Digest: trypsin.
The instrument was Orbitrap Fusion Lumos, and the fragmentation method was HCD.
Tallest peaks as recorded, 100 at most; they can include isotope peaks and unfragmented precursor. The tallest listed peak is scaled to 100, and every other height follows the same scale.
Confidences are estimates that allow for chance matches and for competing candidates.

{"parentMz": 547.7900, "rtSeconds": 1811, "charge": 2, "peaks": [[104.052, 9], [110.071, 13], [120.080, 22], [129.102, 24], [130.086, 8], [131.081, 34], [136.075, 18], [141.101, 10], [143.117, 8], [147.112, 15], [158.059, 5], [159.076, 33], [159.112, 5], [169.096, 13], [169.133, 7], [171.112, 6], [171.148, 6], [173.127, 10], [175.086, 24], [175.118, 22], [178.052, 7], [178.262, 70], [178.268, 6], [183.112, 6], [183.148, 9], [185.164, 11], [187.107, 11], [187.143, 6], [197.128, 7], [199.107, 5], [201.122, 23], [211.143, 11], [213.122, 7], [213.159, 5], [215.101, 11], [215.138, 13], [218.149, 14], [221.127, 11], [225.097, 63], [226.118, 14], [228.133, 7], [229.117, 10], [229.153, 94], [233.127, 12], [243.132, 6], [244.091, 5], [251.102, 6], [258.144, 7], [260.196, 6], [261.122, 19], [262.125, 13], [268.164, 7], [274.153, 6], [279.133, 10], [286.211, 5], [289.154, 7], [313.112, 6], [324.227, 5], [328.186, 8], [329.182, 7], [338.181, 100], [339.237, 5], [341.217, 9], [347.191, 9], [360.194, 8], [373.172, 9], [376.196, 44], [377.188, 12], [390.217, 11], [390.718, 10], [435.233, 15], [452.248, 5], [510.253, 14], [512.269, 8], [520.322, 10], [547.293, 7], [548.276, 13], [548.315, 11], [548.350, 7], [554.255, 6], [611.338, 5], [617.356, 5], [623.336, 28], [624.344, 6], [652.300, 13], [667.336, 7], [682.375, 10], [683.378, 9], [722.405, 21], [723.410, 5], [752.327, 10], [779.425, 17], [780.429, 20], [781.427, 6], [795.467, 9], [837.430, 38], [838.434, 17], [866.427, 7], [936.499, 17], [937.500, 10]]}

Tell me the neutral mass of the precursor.
Multiplying (m/z − 1.00728) by 2 gives a neutral mass of 1093.565 Da.

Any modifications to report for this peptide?
None.

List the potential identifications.
SAVDVLYEAK (confidence 99%)

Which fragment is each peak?
837.430 = y7+, 131.081 = a2+, 159.076 = b2+, 623.336 = y5+, 129.102 = y1-H2O+, 201.122 = y2-NH3+, 722.405 = y6+, 136.075 = immonium Y, 838.434 = y7+ isotope, 936.499 = y8+, 147.112 = y1+, 510.253 = y4+, 218.149 = y2+, 937.500 = y8+ isotope, 373.172 = b4+, 347.191 = y3+, 130.086 = y1-NH3+, 328.186 = internal DVL, 258.144 = b3+, 329.182 = y3-H2O+, 624.344 = y5+ isotope, 723.410 = y6+ isotope

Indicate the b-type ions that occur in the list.
b2, b3 and b4.

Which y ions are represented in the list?
y1, y2, y3, y4, y5, y6, y7 and y8.